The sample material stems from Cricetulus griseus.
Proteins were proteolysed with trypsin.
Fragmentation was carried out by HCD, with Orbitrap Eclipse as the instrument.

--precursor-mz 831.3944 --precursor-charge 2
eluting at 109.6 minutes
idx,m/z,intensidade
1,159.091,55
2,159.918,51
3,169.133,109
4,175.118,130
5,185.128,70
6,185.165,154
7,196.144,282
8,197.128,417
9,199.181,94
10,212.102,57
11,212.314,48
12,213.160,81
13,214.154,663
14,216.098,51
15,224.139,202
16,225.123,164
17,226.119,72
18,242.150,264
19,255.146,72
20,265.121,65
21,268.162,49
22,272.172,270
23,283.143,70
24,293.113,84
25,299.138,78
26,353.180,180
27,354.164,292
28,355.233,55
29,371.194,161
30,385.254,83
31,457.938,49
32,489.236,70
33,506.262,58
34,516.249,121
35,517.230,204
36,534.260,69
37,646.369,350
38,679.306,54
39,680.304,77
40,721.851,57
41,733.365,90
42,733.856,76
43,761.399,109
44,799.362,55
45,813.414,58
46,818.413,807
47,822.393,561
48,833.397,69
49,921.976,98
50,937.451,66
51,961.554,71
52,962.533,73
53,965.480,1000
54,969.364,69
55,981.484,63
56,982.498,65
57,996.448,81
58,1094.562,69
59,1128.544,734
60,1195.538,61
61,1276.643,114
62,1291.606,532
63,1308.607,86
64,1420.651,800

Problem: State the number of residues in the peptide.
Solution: A total of 13 residues.

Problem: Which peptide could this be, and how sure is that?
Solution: QIEYYFGDFNLPR
Reliability: 99%

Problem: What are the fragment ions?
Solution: 965.480 y8 | 818.413 y7 | 1420.651 y11 | 1128.544 y9 | 214.154 a2 | 822.393 precursor-H2O++ | 1291.606 y10 | 646.369 y5 | 354.164 b3-NH3 | 272.172 y2 | 242.150 b2 | 517.230 b4-NH3 | 224.139 b2-H2O | 353.180 b3-H2O | 225.123 b2-NH3 | 371.194 b3 | 175.118 y1 | 516.249 b4-H2O | 761.399 y6 | 293.113 EY internal | 385.254 y3 | 255.146 y2-NH3 | 534.260 b4 | 506.262 a4 | 679.306 b5-H2O

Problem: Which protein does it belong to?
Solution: Lupus La protein homolog (Ssb, G3GU92), residues 20 to 32.

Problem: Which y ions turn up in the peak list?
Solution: y1, y2, y3, y5, y6, y7, y8, y9, y10 and y11.

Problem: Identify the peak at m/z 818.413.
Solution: The ion at m/z 818.413 is y7, corresponding to the last 7 residues (GDFNLPR), charge 1+.

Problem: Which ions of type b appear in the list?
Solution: b2, b3 and b4.